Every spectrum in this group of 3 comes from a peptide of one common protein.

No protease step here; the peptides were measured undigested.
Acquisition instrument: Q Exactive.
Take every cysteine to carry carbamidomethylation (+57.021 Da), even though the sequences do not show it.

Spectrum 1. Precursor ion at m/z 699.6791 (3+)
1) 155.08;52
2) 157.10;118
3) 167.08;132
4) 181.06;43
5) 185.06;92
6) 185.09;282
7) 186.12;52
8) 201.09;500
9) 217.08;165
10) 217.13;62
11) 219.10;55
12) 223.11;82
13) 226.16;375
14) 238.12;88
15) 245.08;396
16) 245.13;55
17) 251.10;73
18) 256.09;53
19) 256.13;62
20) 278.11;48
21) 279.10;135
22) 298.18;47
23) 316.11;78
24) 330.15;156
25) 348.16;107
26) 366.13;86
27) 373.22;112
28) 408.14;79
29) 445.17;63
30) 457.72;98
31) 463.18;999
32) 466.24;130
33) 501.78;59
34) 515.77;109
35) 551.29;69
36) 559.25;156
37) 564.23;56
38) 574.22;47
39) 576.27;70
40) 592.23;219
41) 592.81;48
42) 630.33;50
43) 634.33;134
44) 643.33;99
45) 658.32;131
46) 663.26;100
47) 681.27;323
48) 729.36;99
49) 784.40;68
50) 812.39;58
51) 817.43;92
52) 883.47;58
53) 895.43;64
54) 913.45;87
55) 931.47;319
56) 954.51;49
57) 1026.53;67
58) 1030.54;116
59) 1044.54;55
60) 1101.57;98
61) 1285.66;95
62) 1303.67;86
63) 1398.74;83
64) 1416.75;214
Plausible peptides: {"FPKPPSYNVATTLPSYDEA": "firm, 99%"}
Assignments: 219.10 -> y2; 681.27 -> y6; 245.13 -> b2; 373.22 -> b3; 817.43 -> b7; 931.47 -> b8; 466.24 -> b8++; 1030.54 -> b9; 515.77 -> b9++; 1101.57 -> b10; 551.29 -> b10++; 1303.67 -> b12; 1416.75 -> b13; 201.09 -> y2-H2O; 316.11 -> y3-H2O; 663.26 -> y6-H2O; 457.72 -> b8-NH3++; 592.81 -> b11-H2O++; 1285.66 -> b12-H2O; 643.33 -> b12-H2O++; 1398.74 -> b13-H2O; 217.13 -> a2; 298.18 -> internal LPS; 330.15 -> internal PSY-H2O; 348.16 -> internal PSY; 366.13 -> internal SYD; 408.14 -> internal YDE; 463.18 -> internal PSYD; 559.25 -> internal PPSYN; 592.23 -> internal PSYDE; 658.32 -> internal PPSYNV

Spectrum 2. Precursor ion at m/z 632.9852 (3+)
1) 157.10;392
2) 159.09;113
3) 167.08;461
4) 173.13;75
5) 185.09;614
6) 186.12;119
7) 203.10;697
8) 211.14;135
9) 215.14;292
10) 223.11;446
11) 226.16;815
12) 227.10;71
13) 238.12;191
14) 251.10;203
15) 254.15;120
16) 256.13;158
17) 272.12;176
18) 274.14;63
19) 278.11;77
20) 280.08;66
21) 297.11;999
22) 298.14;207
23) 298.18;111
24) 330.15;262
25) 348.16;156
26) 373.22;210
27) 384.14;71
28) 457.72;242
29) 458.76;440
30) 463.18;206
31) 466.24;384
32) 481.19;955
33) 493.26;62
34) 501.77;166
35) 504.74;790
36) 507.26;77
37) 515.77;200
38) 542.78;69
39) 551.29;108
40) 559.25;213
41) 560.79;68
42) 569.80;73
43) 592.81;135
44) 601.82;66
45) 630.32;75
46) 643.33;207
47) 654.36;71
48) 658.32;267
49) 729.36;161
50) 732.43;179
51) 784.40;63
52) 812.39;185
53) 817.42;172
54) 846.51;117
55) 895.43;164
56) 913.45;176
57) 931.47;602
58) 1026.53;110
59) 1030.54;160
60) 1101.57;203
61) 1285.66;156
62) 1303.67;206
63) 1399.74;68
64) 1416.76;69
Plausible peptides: {"FPKPPSYNVATTLPSYD": "firm, 99%"}
Assignments: 297.11 -> y2; 384.14 -> y3; 481.19 -> y4; 373.22 -> b3; 654.36 -> b6; 817.42 -> b7; 931.47 -> b8; 466.24 -> b8++; 1030.54 -> b9; 515.77 -> b9++; 1101.57 -> b10; 551.29 -> b10++; 601.82 -> b11++; 1303.67 -> b12; 1416.76 -> b13; 463.18 -> y4-H2O; 457.72 -> b8-NH3++; 507.26 -> b9-NH3++; 542.78 -> b10-NH3++; 592.81 -> b11-H2O++; 1285.66 -> b12-H2O; 643.33 -> b12-H2O++; 256.13 -> internal ATT-H2O; 274.14 -> internal ATT; 298.18 -> internal LPS; 330.15 -> internal PSY-H2O; 348.16 -> internal PSY; 559.25 -> internal PPSYN; 658.32 -> internal PPSYNV

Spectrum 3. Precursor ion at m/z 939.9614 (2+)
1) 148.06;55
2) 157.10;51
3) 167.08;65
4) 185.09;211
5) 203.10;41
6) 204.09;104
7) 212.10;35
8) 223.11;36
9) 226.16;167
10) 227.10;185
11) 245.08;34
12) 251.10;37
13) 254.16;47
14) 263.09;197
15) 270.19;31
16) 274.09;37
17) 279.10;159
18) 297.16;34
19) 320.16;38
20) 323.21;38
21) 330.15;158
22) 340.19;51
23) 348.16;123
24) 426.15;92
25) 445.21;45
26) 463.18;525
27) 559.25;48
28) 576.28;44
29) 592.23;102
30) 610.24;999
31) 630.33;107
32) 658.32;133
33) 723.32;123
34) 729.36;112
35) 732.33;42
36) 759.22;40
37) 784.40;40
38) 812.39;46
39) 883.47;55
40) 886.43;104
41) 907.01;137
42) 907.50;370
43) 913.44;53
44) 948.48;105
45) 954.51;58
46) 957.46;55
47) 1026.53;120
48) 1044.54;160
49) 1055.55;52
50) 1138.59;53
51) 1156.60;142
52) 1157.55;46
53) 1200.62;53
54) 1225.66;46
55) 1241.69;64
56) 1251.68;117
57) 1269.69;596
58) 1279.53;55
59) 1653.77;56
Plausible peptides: {"PKPPSYNVATTLPSYDE": "firm, 99%"}
Assignments: 148.06 -> y1; 263.09 -> y2; 426.15 -> y3; 610.24 -> y5; 723.32 -> y6; 1653.77 -> y15; 226.16 -> b2; 323.21 -> b3; 784.40 -> b7; 883.47 -> b8; 954.51 -> b9; 1055.55 -> b10; 1156.60 -> b11; 1269.69 -> b12; 245.08 -> y2-H2O; 592.23 -> y5-H2O; 1138.59 -> b11-H2O; 1251.68 -> b12-H2O; 1241.69 -> a12; 157.10 -> internal PS-CO; 167.08 -> internal PS-H2O; 185.09 -> internal PS; 203.10 -> internal TT; 223.11 -> internal SY-CO; 251.10 -> internal SY; 279.10 -> internal YD; 330.15 -> internal PSY-H2O; 348.16 -> internal PSY; 445.21 -> internal PPSY; 463.18 -> internal PSYD; 559.25 -> internal PPSYN; 658.32 -> internal PPSYNV

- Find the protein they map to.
  NEDD4 family-interacting protein 1 (Ndfip1, Q8R0W6, Mus musculus).

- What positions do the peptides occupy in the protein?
  FPKPPSYNVATTLPSYD (61-77), FPKPPSYNVATTLPSYDEA (61-79), PKPPSYNVATTLPSYDE (62-78).

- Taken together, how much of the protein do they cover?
  They cover 9% of the protein, 19 of its 221 residues.